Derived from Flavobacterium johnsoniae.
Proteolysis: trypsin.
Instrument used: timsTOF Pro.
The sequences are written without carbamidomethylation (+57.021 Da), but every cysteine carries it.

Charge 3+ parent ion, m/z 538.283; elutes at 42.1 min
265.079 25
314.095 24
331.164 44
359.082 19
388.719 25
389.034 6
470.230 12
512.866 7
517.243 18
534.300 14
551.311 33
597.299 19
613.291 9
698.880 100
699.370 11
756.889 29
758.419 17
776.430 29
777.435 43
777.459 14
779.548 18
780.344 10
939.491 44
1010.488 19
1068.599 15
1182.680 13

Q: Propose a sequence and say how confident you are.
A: TDSEIKYPQYQLK
Certainty: 0.99

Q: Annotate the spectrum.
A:
  388.72 y6++
  517.24 internal PQYQ
  534.30 y8++
  551.31 y4+
  613.29 b10++
  698.88 y11++
  776.43 y6+
  939.49 y7+